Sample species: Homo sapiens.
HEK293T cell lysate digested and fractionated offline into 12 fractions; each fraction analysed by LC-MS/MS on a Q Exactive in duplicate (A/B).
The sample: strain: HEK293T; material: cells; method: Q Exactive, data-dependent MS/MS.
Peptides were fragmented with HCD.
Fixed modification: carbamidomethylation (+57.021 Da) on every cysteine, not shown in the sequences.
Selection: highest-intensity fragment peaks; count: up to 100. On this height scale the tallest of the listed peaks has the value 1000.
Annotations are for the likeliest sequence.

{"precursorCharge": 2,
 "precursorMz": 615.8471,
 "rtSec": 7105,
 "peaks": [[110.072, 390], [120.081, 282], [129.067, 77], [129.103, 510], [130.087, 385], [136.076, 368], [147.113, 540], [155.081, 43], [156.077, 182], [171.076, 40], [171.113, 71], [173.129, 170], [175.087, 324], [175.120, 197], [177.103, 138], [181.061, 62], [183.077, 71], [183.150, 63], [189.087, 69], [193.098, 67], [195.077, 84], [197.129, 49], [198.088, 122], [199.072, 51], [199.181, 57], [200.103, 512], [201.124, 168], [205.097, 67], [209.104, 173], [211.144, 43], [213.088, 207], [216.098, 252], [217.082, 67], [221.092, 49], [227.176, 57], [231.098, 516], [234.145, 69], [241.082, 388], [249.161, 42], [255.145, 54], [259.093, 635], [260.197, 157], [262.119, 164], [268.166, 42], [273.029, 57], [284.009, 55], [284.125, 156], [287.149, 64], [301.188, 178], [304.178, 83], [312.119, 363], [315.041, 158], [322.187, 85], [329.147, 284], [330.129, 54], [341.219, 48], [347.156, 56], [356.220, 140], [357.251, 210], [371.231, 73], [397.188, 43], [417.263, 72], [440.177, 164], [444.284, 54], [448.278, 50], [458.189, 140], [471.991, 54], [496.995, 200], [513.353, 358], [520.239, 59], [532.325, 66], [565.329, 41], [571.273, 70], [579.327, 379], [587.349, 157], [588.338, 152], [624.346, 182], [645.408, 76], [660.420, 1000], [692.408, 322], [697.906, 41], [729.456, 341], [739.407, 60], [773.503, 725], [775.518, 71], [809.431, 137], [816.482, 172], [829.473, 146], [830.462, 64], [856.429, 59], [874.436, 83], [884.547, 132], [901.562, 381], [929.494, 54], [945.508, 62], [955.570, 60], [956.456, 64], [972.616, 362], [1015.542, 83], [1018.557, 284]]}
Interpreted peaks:
y1 147.113
y2 260.197
y3 357.251
y4 513.353
y5 660.420
y6 773.503
y7 901.562
b2 259.093
b3 330.129
b4 458.189
b5 571.273
b7 874.436
y1-H2O 129.103
y1-NH3 130.087
y8-NH3 955.570
b2-H2O 241.082
b3-H2O 312.119
b4-H2O 440.177
b7-H2O 856.429
a2 231.098
int PL-CO 183.150
int AQ 200.103
int PL 211.144
int FR 304.178
int EAQ 329.147
int IFR 417.263
Imm-F 120.081
Assignment: EEAQIFRPLK [99%]
Modifications: none; Elemental formula: C56H91N15O16; Calculated monoisotopic mass: 1229.6768 Da; Explained intensity: 47%; Bonds covered: 8 of 9; Protein's organism: Homo sapiens; Observed mass: 1229.680 Da